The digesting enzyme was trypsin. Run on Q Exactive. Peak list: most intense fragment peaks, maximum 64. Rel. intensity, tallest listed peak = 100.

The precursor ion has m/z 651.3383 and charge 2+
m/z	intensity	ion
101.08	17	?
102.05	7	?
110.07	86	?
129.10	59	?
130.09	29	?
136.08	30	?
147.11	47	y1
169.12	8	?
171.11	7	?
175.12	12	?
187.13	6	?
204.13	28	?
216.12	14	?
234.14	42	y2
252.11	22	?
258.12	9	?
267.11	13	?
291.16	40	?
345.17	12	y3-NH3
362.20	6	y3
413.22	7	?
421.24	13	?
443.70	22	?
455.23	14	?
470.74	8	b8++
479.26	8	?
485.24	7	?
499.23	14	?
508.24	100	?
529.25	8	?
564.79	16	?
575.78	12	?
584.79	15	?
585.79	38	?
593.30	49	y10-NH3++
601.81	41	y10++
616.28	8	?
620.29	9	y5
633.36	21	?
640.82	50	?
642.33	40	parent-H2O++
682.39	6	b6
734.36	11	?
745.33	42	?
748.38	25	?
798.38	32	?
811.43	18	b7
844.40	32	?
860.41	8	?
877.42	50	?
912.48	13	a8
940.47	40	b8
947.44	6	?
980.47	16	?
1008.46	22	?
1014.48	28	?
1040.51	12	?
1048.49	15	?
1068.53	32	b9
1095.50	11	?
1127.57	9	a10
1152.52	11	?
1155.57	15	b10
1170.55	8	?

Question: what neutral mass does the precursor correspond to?
It is 1300.662 Da, since (m/z − 1.00728) × 2 gives that value.

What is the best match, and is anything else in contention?
VPIRSEEEQSK
Confidence in the match: high, 99%
Next best: nothing close

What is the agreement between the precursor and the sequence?
The calculated value is m/z 651.3384, and the resulting error is -0.2 ppm.

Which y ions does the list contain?
y1, y2, y3, y5 and y10.

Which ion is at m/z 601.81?
The peak at m/z 601.81 comes from y10++, that is, the last 10 residues (PIRSEEEQSK), charge 2+.